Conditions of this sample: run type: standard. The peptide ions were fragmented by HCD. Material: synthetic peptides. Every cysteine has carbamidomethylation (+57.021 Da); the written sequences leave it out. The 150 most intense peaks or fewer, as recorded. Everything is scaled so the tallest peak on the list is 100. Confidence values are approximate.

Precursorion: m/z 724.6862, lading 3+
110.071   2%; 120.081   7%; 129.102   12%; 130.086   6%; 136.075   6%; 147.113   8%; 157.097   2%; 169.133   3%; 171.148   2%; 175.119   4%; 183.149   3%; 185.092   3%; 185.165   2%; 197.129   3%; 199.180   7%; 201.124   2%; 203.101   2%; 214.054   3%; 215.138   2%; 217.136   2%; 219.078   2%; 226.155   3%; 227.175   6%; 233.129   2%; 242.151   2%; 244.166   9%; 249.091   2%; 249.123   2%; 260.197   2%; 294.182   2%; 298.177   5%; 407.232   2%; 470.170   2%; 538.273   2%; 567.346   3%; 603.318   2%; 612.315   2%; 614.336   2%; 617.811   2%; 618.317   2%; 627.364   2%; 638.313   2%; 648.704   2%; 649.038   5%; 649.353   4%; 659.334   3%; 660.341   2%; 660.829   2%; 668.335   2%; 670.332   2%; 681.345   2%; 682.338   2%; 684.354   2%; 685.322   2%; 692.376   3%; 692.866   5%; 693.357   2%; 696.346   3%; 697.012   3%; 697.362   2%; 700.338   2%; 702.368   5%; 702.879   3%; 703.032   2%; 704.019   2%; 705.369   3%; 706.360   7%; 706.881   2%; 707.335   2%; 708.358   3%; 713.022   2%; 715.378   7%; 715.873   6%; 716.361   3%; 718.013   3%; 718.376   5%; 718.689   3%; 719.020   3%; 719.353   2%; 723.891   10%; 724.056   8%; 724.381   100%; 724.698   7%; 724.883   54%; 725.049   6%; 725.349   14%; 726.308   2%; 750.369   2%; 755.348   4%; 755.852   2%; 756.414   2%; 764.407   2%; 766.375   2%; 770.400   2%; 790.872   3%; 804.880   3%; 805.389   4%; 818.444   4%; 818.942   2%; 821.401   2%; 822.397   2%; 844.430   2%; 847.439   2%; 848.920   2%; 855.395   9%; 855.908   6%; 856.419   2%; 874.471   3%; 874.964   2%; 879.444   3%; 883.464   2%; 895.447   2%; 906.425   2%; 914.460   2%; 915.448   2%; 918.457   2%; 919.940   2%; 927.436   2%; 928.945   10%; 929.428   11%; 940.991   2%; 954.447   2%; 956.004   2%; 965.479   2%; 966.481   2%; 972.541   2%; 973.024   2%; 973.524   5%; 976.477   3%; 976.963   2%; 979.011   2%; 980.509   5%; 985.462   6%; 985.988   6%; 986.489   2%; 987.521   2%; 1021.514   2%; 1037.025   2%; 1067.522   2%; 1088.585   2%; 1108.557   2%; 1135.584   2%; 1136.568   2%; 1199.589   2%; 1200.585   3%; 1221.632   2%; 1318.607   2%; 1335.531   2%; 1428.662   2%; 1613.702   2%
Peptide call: TTLFTVCDERWGGEIYPK
Conf.: firm, 99%
Mods: only the fixed ones | Elemental formula: C98H146N24O30S | Share of listed intensity explained: 20% | Bonds covered: 10 of 17 | Observed mass: 2171.037 Da | Residues whose order the peaks leave open: C7-D8, E9-G13, E14-I15
Fragment ions:
y1-H2O+ 129.102
y15++ 928.945
y2+ 244.166
y14++ 855.395
y1+ 147.113
imm F 120.081
y16++ 985.462
imm Y 136.075
y1-NH3+ 130.086
b3-H2O+ 298.177
y12++ 755.348
y5+ 649.353
b7-H2O+ 805.389
p-H2O+++ 718.689
p-H2O+++ isotope 719.020
b2-H2O+ 185.092
y13++ 804.880
y16-H2O++ 976.477
y2-H2O+ 226.155
y10++ isotope 618.317
y15-H2O++ 919.940
b2+ 203.101
p-H2O+++ 2nd isotope 719.353
y10++ 617.811
y3+ 407.232
y12++ isotope 755.852
y16-NH3++ 976.963